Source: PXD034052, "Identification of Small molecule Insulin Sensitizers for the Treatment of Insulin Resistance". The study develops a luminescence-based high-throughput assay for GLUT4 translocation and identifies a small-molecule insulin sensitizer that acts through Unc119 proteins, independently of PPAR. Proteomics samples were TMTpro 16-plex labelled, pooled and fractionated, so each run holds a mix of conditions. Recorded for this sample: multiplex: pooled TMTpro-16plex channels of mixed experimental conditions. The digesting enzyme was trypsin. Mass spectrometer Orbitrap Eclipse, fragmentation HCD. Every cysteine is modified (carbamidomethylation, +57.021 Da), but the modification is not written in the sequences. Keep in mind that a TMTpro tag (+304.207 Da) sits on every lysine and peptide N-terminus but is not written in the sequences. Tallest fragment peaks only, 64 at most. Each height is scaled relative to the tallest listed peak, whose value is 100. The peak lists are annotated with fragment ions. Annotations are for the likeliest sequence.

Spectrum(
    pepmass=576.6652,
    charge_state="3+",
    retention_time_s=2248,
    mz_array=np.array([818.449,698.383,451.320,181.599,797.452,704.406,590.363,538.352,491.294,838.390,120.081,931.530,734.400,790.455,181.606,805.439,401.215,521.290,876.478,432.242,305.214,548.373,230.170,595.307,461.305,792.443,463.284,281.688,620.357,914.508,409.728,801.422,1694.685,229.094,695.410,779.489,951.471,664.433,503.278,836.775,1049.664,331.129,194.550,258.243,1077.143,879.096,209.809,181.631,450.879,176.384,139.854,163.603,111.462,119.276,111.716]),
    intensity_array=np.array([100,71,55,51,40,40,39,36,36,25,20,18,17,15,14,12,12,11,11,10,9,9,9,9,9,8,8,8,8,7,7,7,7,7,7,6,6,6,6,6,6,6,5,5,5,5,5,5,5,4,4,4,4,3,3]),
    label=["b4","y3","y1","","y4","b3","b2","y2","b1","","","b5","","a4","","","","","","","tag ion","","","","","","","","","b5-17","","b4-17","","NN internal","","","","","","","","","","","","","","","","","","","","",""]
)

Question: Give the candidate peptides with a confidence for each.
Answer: WVNNIVCSK (confident)

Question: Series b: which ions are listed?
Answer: b1, b2, b3, b4 and b5.

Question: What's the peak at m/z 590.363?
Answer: m/z 590.363 is due to b2, that is, the first 2 residues (WV), charge 1+.

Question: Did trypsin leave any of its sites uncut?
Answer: There are none.

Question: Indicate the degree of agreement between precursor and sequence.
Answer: Theoretical m/z = 576.6635, thus error = +3.0 ppm.